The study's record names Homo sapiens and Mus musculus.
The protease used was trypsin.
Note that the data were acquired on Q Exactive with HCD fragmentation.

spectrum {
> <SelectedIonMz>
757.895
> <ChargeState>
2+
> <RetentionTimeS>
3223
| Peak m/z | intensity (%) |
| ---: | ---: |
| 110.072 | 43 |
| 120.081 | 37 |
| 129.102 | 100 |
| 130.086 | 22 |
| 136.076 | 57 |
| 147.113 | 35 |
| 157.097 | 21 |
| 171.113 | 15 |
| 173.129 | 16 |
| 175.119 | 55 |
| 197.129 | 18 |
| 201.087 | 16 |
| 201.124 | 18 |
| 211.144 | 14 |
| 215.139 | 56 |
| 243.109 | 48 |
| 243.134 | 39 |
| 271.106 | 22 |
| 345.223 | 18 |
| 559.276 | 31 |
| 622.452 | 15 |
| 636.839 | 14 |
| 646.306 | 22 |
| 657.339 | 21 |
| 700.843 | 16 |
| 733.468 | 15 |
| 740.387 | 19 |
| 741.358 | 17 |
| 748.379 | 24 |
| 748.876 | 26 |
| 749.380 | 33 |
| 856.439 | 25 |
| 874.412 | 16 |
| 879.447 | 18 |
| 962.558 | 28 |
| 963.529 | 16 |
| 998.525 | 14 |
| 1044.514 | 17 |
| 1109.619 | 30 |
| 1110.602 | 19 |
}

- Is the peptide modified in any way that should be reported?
  No, none to report.

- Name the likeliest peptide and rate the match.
  GGQYFNDKFIGLR (confidence 99%)

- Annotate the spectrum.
  y1 (175.12) | y3 (345.22) | y6 (733.47) | y8 (962.56) | y9 (1109.62) | y10 2+ (636.84) | b3 (243.11) | parent-H2O 2+ (748.88) | parent-NH3 2+ (749.38) | Imm-F (120.08) | Imm-Y (136.08)

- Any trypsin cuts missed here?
  Total missed: 1 (after K8).

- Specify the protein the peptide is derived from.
  Synaptic vesicle glycoprotein 2A (SV2A, Q7L0J3, Homo sapiens), residues 508 to 520 (shared; other genes: 1).